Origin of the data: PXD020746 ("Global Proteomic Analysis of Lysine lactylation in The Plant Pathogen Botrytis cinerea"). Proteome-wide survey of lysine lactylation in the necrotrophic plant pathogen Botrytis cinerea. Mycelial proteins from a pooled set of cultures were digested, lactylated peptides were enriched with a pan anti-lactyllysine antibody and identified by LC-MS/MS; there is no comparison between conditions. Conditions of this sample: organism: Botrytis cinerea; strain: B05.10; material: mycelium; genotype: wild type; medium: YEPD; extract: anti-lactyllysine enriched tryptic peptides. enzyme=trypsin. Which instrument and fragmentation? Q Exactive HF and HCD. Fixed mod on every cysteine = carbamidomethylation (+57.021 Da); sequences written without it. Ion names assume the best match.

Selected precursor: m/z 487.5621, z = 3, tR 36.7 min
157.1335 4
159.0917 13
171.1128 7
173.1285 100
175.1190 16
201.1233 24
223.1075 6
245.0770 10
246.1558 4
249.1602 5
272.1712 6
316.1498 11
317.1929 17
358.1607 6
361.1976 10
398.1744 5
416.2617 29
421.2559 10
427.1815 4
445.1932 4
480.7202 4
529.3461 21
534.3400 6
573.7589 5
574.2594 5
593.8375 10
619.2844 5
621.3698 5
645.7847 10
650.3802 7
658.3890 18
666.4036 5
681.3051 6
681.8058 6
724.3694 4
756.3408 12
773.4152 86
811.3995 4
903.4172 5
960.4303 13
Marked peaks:
- y1, 175.1190
- y2, 361.1976
- y4, 619.2844
- y5, 756.3408
- y6, 903.4172
- y7, 960.4303
- y7++, 480.7202
- y8++, 573.7589
- y10++, 645.7847
- y11++, 681.3051
- b2, 171.1128
- imm W, 159.0917
- y8++ iso1, 574.2594
- y11++ iso1, 681.8058
Best match: VAGSWGFHEEWR
Est. probability: 99%
Molecular formula: C68H89N19O18; Theoretical neutral mass: 1459.6633 Da; Precursor mass error: +0.8 ppm; Explained intensity: 23%